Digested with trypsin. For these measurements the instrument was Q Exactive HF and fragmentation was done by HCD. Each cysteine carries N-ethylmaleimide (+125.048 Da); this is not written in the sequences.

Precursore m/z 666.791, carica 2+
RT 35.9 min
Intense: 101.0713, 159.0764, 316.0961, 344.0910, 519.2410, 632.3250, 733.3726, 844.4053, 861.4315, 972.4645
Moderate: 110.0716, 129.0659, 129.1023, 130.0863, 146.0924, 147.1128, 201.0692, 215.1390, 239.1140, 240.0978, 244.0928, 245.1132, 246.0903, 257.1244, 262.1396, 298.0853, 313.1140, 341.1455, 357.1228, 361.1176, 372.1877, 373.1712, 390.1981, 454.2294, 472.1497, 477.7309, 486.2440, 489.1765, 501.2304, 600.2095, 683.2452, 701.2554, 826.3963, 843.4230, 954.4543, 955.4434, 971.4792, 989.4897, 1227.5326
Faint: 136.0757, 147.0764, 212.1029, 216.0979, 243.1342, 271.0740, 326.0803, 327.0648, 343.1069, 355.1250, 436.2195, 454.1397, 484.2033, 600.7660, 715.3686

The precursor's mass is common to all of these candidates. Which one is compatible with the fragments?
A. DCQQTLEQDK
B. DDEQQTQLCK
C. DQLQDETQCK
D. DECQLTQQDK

Best fit: A
Matching the b and y ions to the spectrum gives 12 for A, 1 for B, 2 for C and 3 for D.

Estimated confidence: 99%
Peak labels:
ion	m/z
y1	147.1128
y2	262.1396
y3	390.1981
y4	519.2410
y5	632.3250
y6	733.3726
y7	861.4315
y8	989.4897
b2	344.0910
b3	472.1497
b4	600.2095
b5	701.2554
y1-H2O	129.1023
y1-NH3	130.0863
y2-NH3	245.1132
y3-H2O	372.1877
y3-NH3	373.1712
y4-H2O	501.2304
y6-H2O	715.3686
y7-H2O	843.4230
y7-NH3	844.4053
y8-H2O	971.4792
y8-NH3	972.4645
y8-H2O 2+	486.2440
y9-NH3 2+	600.7660
b2-H2O	326.0803
b3-H2O	454.1397
b5-H2O	683.2452
a2	316.0961
TL internal	215.1390
QD-CO internal	216.0979
LE internal	243.1342
QD internal	244.0928
QQ internal	257.1244
CQ internal	357.1228
imm(Q)	101.0713